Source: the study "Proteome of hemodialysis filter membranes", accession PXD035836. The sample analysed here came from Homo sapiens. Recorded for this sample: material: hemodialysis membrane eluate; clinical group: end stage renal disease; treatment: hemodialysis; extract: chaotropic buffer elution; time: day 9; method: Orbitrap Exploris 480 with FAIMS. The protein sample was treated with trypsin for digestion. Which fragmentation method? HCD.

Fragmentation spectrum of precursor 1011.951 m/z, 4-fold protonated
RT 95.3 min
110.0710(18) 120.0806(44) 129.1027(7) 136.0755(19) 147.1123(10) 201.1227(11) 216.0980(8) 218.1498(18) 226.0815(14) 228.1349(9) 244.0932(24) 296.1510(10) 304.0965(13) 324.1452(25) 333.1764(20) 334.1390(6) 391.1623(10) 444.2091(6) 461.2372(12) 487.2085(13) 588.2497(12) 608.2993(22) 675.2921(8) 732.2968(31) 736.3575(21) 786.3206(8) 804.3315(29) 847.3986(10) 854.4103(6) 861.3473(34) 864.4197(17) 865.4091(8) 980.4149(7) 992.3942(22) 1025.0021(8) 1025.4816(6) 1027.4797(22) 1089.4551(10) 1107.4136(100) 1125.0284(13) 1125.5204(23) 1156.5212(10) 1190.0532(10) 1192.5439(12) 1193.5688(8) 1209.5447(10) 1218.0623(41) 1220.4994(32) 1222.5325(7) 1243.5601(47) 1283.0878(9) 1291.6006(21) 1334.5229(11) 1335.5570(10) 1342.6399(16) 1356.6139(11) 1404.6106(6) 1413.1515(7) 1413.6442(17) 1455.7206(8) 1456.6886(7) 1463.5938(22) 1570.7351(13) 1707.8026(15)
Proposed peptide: HWYTSEGMDINEFGEAENNIHDLVSEYQQFQDAK
Match confidence: near certain, 99%
Mods: none; Monoisotopic mass: 4043.7544 Da; Share of listed intensity explained: 91%; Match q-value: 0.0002; Organism: Homo sapiens; Specificity: one end was not made by the enzyme
Ion assignments:
* 110.07 = imm(H)
* 120.08 = imm(F)
* 129.10 = y1-H2O
* 136.08 = imm(Y)
* 147.11 = y1
* 201.12 = y2-NH3
* 216.10 = internal NE-CO
* 218.15 = y2
* 226.08 = internal NE-H2O
* 228.13 = internal IN
* 244.09 = internal NE
* 296.15 = a2
* 304.10 = internal GMD
* 324.15 = b2
* 333.18 = y3
* 334.14 = internal EFG
* 391.16 = internal NEF
* 444.21 = y4-NH3
* 461.24 = y4
* 487.21 = b3
* 588.25 = b4
* 608.30 = y5
* 675.29 = b5
* 732.30 = b12^2
* 736.36 = y6
* 786.32 = b6-H2O
* 804.33 = b6
* 847.40 = y7-NH3
* 854.41 = y14^2
* 861.35 = b7
* 864.42 = y7
* 992.39 = b8
* 1025.00 = y17^2
* 1027.48 = y8
* 1107.41 = b9
* 1125.03 = y19^2
* 1125.52 = y19^2 isotope
* 1156.52 = y9
* 1209.54 = y21-NH3^2
* 1218.06 = y21^2
* 1220.50 = b10
* 1243.56 = y10
* 1283.09 = y22-NH3^2
* 1291.60 = y22^2
* 1334.52 = b11
* 1342.64 = y11
* 1404.61 = y24-NH3^2
* 1413.15 = y24^2
* 1413.64 = y24^2 isotope
* 1455.72 = y12
* 1463.59 = b12
* 1570.74 = y13
* 1707.80 = y14